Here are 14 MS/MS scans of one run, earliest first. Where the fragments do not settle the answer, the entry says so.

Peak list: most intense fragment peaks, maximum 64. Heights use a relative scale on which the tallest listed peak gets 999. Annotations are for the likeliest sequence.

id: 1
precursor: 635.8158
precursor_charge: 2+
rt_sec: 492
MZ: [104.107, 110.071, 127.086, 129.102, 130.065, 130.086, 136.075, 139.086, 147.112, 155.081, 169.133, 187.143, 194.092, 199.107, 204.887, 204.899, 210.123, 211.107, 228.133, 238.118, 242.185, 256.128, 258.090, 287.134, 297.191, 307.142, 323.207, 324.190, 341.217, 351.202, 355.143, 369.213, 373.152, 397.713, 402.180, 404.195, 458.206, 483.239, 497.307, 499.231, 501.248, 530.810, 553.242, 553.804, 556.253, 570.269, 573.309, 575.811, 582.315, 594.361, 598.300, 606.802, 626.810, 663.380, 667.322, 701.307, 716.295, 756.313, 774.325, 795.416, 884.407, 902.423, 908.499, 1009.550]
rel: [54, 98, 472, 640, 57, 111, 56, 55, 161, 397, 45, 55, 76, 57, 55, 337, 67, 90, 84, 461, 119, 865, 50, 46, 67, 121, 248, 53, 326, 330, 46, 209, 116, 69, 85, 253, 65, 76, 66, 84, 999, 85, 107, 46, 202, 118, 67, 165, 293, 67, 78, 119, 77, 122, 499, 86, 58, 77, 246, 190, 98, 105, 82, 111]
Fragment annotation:
501.248	y4
256.128	b3
129.102	y1-H2O
127.086	a2
238.118	b3-H2O
155.081	b2
351.202	b4-H2O
341.217	a4
404.195	y3
774.325	y6
369.213	b4
147.112	y1
307.142	y2
242.185	IK internal
130.086	y1-NH3
902.423	y7
402.180	KP[+15.9949]C[+57.0215] internal
499.231	KP[+15.9949]C[+57.0215]P internal
228.133	a3
598.300	y10-H2O++
626.810	p-H2O++
483.239	y4-H2O
497.307	b5
199.107	PT internal
258.090	C[+57.0215]P internal
355.143	C[+57.0215]PP internal
Ranking:
* GPTIKP[+15.9949]C[+57.0215]PPC[+57.0215]K - 0.75
* another sequence or form - 0.25

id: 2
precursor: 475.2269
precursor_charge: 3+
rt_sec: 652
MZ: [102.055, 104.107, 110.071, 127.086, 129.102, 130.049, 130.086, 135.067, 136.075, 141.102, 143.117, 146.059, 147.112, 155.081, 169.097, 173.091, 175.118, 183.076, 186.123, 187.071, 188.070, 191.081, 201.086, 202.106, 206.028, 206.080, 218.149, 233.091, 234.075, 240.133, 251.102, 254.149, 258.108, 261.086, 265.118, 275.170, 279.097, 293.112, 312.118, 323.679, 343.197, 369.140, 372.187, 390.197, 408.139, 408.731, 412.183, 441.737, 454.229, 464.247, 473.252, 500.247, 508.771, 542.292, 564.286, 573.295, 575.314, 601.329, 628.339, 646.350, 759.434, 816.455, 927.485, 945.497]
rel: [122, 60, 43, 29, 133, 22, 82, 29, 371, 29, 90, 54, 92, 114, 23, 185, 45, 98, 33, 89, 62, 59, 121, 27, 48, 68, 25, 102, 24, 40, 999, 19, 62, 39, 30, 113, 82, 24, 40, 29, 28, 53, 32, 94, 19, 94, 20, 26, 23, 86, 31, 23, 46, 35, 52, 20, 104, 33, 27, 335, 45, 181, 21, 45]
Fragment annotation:
251.102	a2
136.075	imm(Y)
646.350	y6
173.091	EA-CO internal
816.455	y8
129.102	y1-H2O
102.055	imm(E)
201.086	EA internal
275.170	y3
575.314	y5
183.076	EA-H2O internal
390.197	y4
408.731	y8++
147.112	y1
187.071	EG internal
464.247	y9-H2O++
130.086	y1-NH3
279.097	b2
258.108	AEG internal
564.286	y11-H2O++
508.771	y10++
759.434	y7
945.497	y9
261.086	b2-H2O
372.187	y4-H2O
473.252	y9++
265.118	YE-CO internal
323.679	y6++
628.339	y6-H2O
218.149	y2
293.112	YE internal
927.485	y9-H2O
573.295	y11++
408.139	b3
Ranking:
* DYEAEGIAK[+57.0215]DGAK - 0.75
* another sequence or form - 0.25

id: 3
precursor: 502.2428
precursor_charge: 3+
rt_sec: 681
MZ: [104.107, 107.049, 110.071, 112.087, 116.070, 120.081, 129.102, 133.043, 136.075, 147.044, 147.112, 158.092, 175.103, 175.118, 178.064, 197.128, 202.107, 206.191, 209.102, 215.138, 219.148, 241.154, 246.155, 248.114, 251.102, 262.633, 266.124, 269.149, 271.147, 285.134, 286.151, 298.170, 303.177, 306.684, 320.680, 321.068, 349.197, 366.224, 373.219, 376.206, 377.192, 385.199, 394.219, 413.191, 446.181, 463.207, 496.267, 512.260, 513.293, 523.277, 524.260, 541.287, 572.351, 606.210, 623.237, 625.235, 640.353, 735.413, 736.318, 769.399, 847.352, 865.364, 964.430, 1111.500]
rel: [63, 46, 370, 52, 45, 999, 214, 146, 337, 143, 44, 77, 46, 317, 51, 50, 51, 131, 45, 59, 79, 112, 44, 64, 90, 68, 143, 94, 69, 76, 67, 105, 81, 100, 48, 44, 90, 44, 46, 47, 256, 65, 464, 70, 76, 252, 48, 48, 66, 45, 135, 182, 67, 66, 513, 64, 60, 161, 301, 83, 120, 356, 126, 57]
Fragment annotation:
120.081	b3-H2O++
623.237	y4
394.219	b4
110.071	imm(H)
865.364	y6
175.118	y1
736.318	y5
377.192	b4-NH3
463.207	y3
541.287	b5
133.043	imm(C(cam))
266.124	GAH internal
524.260	b5-NH3
964.430	y7
769.399	b7
303.177	y2
158.092	y1-NH3
446.181	y3-NH3
285.134	HF internal
413.191	GAHF internal
271.147	b5++
262.633	b5-NH3++
286.151	y2-NH3
513.293	a5
606.210	y4-NH3
385.199	b7++
640.353	b6
1111.500	y8
112.087	imm(R-NH3)
320.680	b6++
376.206	b4-H2O
523.277	b5-H2O
209.102	AH internal
366.224	a4
321.068	C[+57.0215]C[+57.0215] internal
Ranking:
* KGAHFVQ[+0.9840]LC[+57.0215]C[+57.0215]QR - 0.99
Formula: C63H101N21O18S2; Calculated monoisotopic mass: 1503.7075 Da; Protein's organism: Mus musculus

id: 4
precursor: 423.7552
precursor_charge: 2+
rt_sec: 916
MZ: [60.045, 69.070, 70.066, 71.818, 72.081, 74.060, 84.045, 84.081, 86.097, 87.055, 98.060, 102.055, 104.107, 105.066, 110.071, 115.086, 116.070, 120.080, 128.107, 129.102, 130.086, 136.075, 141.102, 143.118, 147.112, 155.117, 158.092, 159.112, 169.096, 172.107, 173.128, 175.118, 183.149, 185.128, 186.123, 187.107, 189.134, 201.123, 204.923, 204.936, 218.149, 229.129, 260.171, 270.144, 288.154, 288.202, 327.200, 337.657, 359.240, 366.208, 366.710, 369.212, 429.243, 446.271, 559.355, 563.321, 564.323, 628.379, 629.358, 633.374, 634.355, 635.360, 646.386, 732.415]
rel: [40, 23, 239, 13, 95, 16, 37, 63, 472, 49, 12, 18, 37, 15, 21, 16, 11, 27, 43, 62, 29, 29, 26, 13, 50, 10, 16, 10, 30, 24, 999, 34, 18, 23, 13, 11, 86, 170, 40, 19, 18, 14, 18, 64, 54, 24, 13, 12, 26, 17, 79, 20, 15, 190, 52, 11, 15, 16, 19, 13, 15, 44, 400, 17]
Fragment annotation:
173.128	a2
86.097	imm(L/I)
646.386	y6
446.271	y4
201.123	b2
72.081	imm(V)
189.134	y1
270.144	b3-H2O
288.154	b3
559.355	y5
60.045	a1
169.096	SV-H2O internal
359.240	y3
172.107	y1-NH3
629.358	y6-NH3
260.171	y2
628.379	y6-H2O
429.243	y4-NH3
187.107	SV internal
159.112	SV-CO internal
Ranking:
* SISISVAR[+14.0157] - 0.90
Formula: C36H67N11O12; Calculated monoisotopic mass: 845.4971 Da; Protein's organism: Homo sapiens

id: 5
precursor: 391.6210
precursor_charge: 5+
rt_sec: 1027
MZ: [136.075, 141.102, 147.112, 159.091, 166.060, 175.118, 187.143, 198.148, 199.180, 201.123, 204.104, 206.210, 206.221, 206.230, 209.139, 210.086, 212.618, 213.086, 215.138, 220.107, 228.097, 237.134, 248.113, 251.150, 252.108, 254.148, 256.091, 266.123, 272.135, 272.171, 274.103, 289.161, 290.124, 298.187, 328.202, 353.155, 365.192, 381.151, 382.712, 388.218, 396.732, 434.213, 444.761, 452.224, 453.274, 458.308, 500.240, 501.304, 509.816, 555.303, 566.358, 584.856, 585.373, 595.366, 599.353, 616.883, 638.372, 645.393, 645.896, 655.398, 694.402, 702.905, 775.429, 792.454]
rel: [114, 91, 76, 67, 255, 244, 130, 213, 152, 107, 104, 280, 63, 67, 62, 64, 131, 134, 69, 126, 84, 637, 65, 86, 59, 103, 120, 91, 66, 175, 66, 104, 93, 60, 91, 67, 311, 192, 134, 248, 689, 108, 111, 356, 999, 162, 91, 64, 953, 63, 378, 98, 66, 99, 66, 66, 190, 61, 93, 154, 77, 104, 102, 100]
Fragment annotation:
453.274	y7++
509.816	y8++
396.732	y6++
237.134	b2
566.358	y9++
452.224	b4
365.192	b3
388.218	y6-NH3++
175.118	y1
638.372	y5-NH3
272.171	y2
655.398	y5
213.086	PD internal
187.143	TL-CO internal
256.091	DGT-H2O internal
444.761	y7-NH3++
434.213	b4-H2O
702.905	y12++
775.429	y6-NH3
792.454	y6
645.896	y11++ 13C
328.202	y5++
266.123	HQ internal
251.150	IH internal
215.138	TL internal
353.155	HQS internal
616.883	y10++
274.103	DGT internal
501.304	y8-NH3++
209.139	a2
645.393	y11++
252.108	HN internal
Ranking:
* VHQSPDGTLLIHNLRPR as its M+1 isotope - 0.99
Formula: C85H141N29O24; Calculated monoisotopic mass: 1952.0704 Da; Protein's organism: Mus musculus

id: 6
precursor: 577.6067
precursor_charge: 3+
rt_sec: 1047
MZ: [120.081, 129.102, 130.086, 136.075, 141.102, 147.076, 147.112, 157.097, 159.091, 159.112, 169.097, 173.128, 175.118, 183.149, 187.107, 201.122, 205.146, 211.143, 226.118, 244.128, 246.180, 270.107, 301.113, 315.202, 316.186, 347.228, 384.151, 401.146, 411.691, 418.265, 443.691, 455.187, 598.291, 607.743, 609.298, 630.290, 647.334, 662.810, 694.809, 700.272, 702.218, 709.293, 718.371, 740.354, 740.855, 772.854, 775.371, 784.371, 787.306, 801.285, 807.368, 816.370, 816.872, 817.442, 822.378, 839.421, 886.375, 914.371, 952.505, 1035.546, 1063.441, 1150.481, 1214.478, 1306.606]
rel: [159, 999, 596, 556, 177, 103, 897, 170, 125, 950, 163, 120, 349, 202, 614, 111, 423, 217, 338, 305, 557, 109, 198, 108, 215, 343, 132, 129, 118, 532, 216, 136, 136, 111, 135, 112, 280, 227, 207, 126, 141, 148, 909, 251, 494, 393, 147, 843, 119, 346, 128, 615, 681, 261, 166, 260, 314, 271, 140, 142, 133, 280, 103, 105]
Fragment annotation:
129.102	y1-H2O
159.112	a2
718.371	y7
147.112	y1
784.371	y15-CH4SO++
816.872	y15++ 13C
816.370	y15++
187.107	b2
130.086	y1-NH3
246.180	y2
418.265	y4
740.855	y14-CH4SO++
772.854	y14++
801.285	b7
347.228	y3
226.118	b3-H2O
886.375	a8
244.128	b3
647.334	y6
914.371	b8
817.442	y8
662.810	y12-CH4SO++
694.809	y12++
301.113	AND internal
157.097	GV internal
169.097	b2-H2O
807.368	y15-H2O++
201.122	y4-NH3++
Ranking:
* VSGVEC[+57.0215]M[+15.9949]IVANDATVK + a sodium ion in place of a proton (+21.982 Da) (site open) - 0.90
Protein's organism: Mus musculus

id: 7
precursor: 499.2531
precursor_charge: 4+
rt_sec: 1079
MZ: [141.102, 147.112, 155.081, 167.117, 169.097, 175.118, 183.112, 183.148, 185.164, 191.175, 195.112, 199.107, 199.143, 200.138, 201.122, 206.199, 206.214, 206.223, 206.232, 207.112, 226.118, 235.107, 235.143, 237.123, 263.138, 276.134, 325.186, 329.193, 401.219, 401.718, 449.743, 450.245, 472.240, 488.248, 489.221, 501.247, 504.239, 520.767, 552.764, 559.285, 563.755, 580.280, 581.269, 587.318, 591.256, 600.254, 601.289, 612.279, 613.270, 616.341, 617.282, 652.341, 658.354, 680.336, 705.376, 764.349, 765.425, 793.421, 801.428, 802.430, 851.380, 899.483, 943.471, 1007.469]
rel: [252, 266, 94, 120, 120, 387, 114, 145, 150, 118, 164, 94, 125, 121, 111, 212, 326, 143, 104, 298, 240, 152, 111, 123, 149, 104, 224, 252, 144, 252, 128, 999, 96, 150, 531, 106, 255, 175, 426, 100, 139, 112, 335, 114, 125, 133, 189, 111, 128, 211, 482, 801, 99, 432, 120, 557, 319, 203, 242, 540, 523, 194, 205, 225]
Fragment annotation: none
Ranking: no confident match

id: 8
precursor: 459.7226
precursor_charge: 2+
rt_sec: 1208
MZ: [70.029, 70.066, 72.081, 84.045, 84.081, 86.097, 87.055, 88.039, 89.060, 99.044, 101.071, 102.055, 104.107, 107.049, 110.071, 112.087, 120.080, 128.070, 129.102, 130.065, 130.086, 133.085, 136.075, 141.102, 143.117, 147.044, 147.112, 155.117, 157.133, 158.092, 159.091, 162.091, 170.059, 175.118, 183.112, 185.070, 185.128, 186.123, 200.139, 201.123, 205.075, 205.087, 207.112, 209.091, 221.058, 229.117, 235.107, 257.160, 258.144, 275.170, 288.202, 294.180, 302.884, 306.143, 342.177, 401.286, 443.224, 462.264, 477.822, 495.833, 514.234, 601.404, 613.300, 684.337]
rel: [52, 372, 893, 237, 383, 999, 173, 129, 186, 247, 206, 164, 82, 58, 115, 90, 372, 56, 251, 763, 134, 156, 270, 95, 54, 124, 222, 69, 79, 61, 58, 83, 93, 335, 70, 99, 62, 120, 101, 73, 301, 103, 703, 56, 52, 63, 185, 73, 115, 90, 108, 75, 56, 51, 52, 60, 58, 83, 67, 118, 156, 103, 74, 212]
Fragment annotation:
72.081	imm(V)
207.112	a2
84.081	imm(K-NH3)
120.080	imm(F)
129.102	y1-H2O
147.112	y1
684.337	y6
235.107	b2
514.234	y4
130.086	y1-NH3
294.180	y2
613.300	y5
306.143	b3
Ranking:
* SFAVGM[+31.9898]FK - 0.75
* another sequence or form - 0.25

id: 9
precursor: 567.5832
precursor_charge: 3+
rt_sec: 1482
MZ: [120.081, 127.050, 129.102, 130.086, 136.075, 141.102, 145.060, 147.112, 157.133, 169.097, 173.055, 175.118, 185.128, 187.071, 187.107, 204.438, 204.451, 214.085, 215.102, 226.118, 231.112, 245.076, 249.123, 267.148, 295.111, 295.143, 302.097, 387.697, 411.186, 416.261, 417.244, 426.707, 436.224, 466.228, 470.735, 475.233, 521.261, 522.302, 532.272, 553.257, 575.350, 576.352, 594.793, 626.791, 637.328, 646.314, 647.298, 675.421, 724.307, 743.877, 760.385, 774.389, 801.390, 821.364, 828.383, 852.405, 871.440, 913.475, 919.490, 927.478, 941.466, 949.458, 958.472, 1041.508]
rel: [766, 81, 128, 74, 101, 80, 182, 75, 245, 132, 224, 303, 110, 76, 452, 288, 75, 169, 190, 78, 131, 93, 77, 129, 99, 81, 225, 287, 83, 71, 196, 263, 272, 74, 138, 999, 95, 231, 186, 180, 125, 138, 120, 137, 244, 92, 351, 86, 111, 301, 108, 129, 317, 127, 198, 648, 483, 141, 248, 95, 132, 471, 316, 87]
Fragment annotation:
120.081	imm(F)
871.440	y7
958.472	y8
175.118	y1
387.697	y6++
436.224	y7++
637.328	y5
522.302	y4
302.097	b3
173.055	b2
145.060	a2
553.257	y9++
470.735	y8-H2O++
626.791	y10++
774.389	y6
594.793	y10-CH4SO++
521.261	y9-CH4SO++
1041.508	y9-CH4SO
Ranking:
* N[+0.9840]GEFFM[+15.9949]SPHDFVTR - 0.95
Formula: C76H105N19O24S; Calculated monoisotopic mass: 1699.7301 Da; Protein's organism: Mus musculus

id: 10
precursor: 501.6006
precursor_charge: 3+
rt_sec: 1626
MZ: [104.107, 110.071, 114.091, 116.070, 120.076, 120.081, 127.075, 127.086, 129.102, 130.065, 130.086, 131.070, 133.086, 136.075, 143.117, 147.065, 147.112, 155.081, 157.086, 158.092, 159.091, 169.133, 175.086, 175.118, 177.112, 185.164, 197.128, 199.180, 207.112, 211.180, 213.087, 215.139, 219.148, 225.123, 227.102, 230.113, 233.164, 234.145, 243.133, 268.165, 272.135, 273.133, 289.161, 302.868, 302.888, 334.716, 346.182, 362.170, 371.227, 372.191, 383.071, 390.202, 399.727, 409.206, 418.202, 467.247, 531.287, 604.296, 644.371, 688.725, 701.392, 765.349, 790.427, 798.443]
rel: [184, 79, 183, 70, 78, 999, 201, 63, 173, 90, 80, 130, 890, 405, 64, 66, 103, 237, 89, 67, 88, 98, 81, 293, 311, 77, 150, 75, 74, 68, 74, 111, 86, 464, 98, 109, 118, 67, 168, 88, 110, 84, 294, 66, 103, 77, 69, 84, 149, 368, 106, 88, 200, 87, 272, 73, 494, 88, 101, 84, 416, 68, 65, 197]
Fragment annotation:
120.081	imm(F)
531.287	y4
225.123	b2-H2O
701.392	y6
372.191	b3-H2O
289.161	y2
175.118	y1
418.202	y3
155.081	PG internal
399.727	y7++
798.443	y7
114.091	a1
243.133	b2
215.139	a2
272.135	y2-NH3
644.371	y5
390.202	b3
604.296	b5
268.165	PGI internal
362.170	FVD internal
158.092	y1-NH3
127.086	PG-CO internal
Ranking:
* [+42.0106]-VTFVDTPGIIENR - 0.85
* another sequence or form - 0.15
Formula: C67H107N17O22; Calculated monoisotopic mass: 1501.7777 Da; Protein's organism: Mus musculus

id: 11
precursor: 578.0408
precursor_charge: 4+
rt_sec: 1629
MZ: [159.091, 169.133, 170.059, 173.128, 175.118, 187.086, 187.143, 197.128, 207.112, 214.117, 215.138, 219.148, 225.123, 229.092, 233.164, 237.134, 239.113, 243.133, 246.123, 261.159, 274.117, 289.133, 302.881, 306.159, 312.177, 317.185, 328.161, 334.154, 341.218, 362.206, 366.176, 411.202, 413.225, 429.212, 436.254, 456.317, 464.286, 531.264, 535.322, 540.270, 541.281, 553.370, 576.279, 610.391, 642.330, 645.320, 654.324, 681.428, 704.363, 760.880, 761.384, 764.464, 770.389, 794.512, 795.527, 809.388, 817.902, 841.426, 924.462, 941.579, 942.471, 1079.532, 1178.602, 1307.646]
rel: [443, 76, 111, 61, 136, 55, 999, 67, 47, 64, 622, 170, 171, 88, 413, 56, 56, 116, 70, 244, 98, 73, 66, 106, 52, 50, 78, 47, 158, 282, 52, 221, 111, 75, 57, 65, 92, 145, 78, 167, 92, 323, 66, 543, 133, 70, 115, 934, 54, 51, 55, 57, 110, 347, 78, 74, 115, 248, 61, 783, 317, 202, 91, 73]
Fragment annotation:
215.138	a2
159.091	imm(W)
942.471	y8
841.426	y7
411.202	b3-H2O
1079.532	y9
225.123	b2-H2O
540.270	y9++
531.264	y9-H2O++
175.118	y1
642.330	y5
243.133	b2
817.902	y14++
654.324	y11++
413.225	y3
770.389	y6
541.281	y4
1178.602	y10
328.161	VNN internal
429.212	b3
809.388	y14-NH3++
1307.646	y11
645.320	y11-H2O++
576.279	b4
924.462	y8-H2O
761.384	y13++ 13C
366.176	EVH internal
312.177	y2
760.880	y13++
Ranking:
* [+42.0106]-ISWFVNNVEVHTAQTQTHR - 0.85
* another sequence or form - 0.15
Formula: C102H153N31O31; Calculated monoisotopic mass: 2308.1349 Da

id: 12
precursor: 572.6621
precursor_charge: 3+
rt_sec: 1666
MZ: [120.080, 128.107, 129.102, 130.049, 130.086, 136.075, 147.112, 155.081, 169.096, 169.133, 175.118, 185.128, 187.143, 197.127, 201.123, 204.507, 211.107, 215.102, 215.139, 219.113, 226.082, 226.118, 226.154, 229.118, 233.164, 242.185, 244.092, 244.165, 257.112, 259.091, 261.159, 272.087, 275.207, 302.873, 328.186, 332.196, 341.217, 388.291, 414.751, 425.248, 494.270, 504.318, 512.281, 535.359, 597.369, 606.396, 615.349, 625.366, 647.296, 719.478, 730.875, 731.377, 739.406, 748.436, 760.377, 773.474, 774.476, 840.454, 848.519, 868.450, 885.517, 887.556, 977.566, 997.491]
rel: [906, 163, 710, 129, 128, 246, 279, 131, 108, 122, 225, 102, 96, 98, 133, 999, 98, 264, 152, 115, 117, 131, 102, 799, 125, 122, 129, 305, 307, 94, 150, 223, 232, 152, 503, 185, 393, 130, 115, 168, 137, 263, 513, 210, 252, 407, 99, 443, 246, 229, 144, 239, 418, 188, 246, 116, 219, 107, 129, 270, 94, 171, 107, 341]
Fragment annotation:
120.080	imm(F)
129.102	y1-H2O
512.281	b4
625.366	b5
739.406	b6
606.396	y5
997.491	b8
147.112	y1
868.450	b7
597.369	a5
275.207	y2
719.478	y6
535.359	y4
332.196	IAF internal
425.248	b3
494.270	b4-H2O
388.291	y3
848.519	y7
130.086	y1-NH3
840.454	a7
977.566	y8
Ranking:
* [+26.0157]-RIESLNEEIAFLKK - 0.85
* another sequence or form - 0.15
Calculated monoisotopic mass: 1714.9618 Da; Protein's organism: Mus musculus

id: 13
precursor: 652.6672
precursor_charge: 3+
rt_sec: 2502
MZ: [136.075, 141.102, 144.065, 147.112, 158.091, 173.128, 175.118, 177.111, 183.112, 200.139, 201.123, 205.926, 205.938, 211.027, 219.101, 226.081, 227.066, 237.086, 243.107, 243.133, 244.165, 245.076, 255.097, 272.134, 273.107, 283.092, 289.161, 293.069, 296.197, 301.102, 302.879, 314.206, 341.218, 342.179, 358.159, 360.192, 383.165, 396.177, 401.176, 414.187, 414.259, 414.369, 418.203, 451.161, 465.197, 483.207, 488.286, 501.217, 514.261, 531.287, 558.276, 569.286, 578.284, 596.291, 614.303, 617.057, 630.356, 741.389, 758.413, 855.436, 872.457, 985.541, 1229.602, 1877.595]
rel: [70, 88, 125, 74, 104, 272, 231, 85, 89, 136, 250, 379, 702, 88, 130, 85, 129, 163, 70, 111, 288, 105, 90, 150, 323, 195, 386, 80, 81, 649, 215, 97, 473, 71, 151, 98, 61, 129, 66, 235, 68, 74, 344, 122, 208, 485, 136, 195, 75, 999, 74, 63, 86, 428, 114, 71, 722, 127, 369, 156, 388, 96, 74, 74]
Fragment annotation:
531.287	y4
630.356	y5
301.102	b2
483.207	b4-H2O
341.218	QVI internal
596.291	b5-H2O
872.457	y7
289.161	y2
758.413	y6
418.203	y3
273.107	a2
173.128	IS-CO internal
201.123	IS internal
414.187	b3
175.118	y1
501.217	b4
283.092	b2-H2O
855.436	y7-NH3
358.159	LED internal
272.134	y2-NH3
396.177	b3-H2O
227.066	ED-H2O internal
741.389	y6-NH3
144.065	a1
614.303	b5
243.133	EI internal
245.076	ED internal
158.091	y1-NH3
314.206	ISL internal
985.541	y8
183.112	IS-H2O internal
296.197	ISL-H2O internal
514.261	y4-NH3
1229.602	y10
342.179	NQV internal
243.107	NQ internal
401.176	y3-NH3
Ranking:
* [+42.0106]-EEISLLEDLNQVIENR - 0.90
Formula: C83H138N22O32; Calculated monoisotopic mass: 1954.9848 Da; Protein's organism: Mus musculus

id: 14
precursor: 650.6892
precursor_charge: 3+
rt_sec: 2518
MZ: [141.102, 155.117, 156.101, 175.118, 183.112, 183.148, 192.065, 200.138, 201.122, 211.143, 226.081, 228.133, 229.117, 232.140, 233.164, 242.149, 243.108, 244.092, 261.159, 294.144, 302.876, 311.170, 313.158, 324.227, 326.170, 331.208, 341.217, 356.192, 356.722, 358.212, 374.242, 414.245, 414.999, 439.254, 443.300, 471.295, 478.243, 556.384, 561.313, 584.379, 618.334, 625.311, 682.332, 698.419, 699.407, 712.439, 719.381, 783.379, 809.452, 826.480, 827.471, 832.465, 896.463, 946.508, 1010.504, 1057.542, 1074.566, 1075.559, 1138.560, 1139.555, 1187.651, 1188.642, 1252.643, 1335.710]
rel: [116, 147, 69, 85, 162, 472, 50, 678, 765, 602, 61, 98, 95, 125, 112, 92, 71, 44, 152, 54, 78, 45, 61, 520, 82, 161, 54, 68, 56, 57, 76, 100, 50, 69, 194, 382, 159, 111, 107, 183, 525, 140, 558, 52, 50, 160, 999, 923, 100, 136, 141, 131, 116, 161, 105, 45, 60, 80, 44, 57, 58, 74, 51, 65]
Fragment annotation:
719.381	y7-CH4SO
783.379	y7
201.122	a2
682.332	y6
618.334	y6-CH4SO
324.227	IPL internal
471.295	PLLF internal
584.379	PLLFL internal
946.508	y9-CH4SO
331.208	y3
712.439	PLLFLQ internal
478.243	y4
625.311	y5
832.465	y8-CH4SO
232.140	y2
896.463	y8
561.313	y5-CH4SO
1010.504	y9
414.245	y4-CH4SO
229.117	b2
175.118	y1
326.170	b3
374.242	LLF internal
439.254	b4
356.192	LQN internal
313.158	y5++
1074.566	y10-CH4SO
1187.651	y11-CH4SO
1139.555	y10 13C
699.407	b6
1138.560	y10
Ranking:
* N[+0.9840]IPLLFLQNITGFM[+15.9949]VGR - 0.95
Formula: C90H144N22O24S; Calculated monoisotopic mass: 1949.0445 Da; Protein's organism: Mus musculus

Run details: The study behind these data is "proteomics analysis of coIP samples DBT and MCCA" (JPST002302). The sample was sourced from Mus musculus. Sample conditions: genotype: wild type; treatment: anti-MCCA antibody pull-down. enzyme=trypsin. Instrument: Q Exactive; fragmentation: HCD.